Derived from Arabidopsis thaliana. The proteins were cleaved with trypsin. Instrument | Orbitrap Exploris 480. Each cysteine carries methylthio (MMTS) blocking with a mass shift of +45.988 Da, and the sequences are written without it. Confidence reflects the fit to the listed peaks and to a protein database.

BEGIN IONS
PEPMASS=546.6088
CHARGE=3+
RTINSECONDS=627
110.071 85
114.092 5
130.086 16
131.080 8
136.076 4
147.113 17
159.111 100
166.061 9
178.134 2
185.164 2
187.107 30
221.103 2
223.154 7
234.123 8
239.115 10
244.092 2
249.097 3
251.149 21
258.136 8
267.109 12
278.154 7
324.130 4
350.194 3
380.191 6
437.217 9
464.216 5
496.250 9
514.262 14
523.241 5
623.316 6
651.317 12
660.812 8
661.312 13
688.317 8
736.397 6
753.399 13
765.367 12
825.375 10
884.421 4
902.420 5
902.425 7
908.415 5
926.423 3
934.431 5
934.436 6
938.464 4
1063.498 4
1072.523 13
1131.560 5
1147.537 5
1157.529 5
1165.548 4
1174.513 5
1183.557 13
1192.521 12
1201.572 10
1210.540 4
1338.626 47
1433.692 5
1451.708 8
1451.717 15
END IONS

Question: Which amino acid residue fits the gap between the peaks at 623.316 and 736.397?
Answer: The gap comes to 113.081. The residue that fits is leucine or isoleucine (L/I), residue mass 113.084.

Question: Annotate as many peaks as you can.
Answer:
mz,ion
147.113,y1 +K
514.262,y4 +HTE
651.317,y5 +H
765.367,y6 +N
902.425,y7 +H
1072.523,y9 +GL
1201.572,y10 +E
1338.626,y11 +H
1451.717,y12 +L
187.107,b2 +SV
623.316,b6
736.397,b7 +L
130.086,y1-NH3
496.250,y4-H2O
884.421,y7-H2O
1183.557,y10-H2O
660.812,y11-H2O^2
661.312,y11-NH3^2
1433.692,y12-H2O
159.111,a2
221.103,internal HT-H2O
223.154,internal LH-CO
239.115,internal HT
249.097,internal HE-H2O
251.149,internal LH
267.109,internal HE
324.130,internal HEG
380.191,internal LHE
437.217,internal LHEG
110.071,immonium H

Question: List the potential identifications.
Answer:
* SVLHEGLHNHHTEK: 0.99

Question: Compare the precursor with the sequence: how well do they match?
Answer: The calculated m/z comes out at 546.6096, for an error of -1.5 ppm.